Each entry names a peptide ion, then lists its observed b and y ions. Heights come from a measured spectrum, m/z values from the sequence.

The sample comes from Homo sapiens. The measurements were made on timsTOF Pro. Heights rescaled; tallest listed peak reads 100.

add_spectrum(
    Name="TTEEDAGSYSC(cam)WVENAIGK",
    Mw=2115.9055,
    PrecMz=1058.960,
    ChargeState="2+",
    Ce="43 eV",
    mz=[576.215,647.252,704.273,916.489,954.369,1041.401,1163.551,1470.668,1541.705],
    h=[84,100,46,26,70,71,55,24,67],
    ann=["b5","b6","b7","y8","b9","b10","y10","y13","y14"]
)

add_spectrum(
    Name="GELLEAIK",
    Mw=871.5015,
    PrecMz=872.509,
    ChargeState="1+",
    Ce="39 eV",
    mz=[300.155,331.234,460.277,573.361,613.319,726.403,815.487],
    h=[100,83,77,51,80,60,33],
    ann=["b3","y3","y4","y5","b6","b7","y7"]
)

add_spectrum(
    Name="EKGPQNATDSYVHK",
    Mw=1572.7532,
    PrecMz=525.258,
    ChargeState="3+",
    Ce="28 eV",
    mz=[284.172,315.166,383.240,540.278,546.303,633.336,654.321,658.815,714.331,725.358,748.362,849.410,920.447,941.432,1034.490,1162.549,1191.528],
    h=[58,63,46,38,94,100,36,54,51,33,42,57,27,29,17,22,35],
    ann=["y2","b3","y3","b5","y4","y5","b6","y12^2+","b13^2+","b7","y6","y7","y8","b9","y9","y10","b11"]
)

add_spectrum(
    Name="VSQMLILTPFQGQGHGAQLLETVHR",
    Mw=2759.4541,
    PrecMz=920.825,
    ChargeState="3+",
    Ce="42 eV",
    mz=[446.207,559.291,641.337,672.375,785.459,867.505,937.985,988.508,995.563,1045.051,1066.600,1101.593,1123.622,1158.135,1287.684,1317.702],
    h=[41,45,83,41,39,54,60,71,44,100,73,79,93,61,83,9],
    ann=["b4","b5","y5","b6","b7","y7","y17^2+","y18^2+","y8","y19^2+","y9","y20^2+","y10","y21^2+","y23^2+","y12"]
)

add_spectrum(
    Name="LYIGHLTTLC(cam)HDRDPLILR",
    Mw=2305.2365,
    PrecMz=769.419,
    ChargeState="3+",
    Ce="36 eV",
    mz=[584.319,611.424,655.340,697.403,726.451,805.428,848.417,861.970,959.010,1015.552,1066.570],
    h=[88,100,41,31,43,55,32,69,50,52,72],
    ann=["b5","y5","b11^2+","b6","y6","y13^2+","b14^2+","y14^2+","y16^2+","y17^2+","b18^2+"]
)